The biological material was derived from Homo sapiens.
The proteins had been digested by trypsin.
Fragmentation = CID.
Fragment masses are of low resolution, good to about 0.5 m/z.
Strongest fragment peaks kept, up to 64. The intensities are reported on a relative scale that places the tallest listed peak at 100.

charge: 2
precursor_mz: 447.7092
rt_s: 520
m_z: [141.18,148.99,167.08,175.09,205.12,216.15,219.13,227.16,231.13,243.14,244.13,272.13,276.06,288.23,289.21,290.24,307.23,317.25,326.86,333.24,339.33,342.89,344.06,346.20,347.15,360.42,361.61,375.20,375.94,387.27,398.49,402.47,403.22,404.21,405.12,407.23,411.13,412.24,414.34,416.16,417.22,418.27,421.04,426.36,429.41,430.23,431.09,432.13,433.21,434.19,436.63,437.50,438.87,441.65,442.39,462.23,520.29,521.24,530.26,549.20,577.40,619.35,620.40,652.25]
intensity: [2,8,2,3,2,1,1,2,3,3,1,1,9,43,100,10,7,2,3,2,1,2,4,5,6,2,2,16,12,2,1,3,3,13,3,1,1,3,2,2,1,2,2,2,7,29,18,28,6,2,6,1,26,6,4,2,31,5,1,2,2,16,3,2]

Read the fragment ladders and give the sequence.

The precursor is at m/z 447.7092, its charge is 2+, and its neutral mass is 893.404 Da.

y ladder from the C-terminus, baseline water + proton = 19.018:
y1 175.09: +156.07 = R
y2 289.21: +114.12 = N
y3 346.20: +56.99 = G
y5 520.29: +174.09 = perhaps S + S
y6 619.35: +99.06 = V
The whole peptide (MH+) lies 275.06 above the last y ion, matching a gap consistent with C(+57.02) + D, or F + K/Q, or K/Q + M(+15.99)

b ladder, read from the N-terminal end, beginning with a proton (1.007):
b? 276.06: +275.05 = a gap consistent with C(+57.02) + D, or F + K/Q, or K/Q + M(+15.99)
b? 375.20: +99.14 = V
b? 462.23: +87.03 = S

From b 462.23, y 346.20 and the neutral mass: 86.99 = S

Partial sequence: {275.05}VSSGNR.

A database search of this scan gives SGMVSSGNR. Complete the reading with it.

275.05 = SGM (calculated 275.094)
The whole peptide comes to 893.403 Da, against 893.404 measured.

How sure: very high
Identified fragments: {"y1": 175.09, "y2": 289.21, "y3": 346.20, "y5": 520.29, "y6": 619.35, "y7^2": 375.94, "y8^2": 404.21, "b3": 276.06, "b4": 375.20, "b5": 462.23, "y4-NH3": 416.16, "a4": 347.15, "p-H2O^2": 438.87, "y6 iso1": 620.40}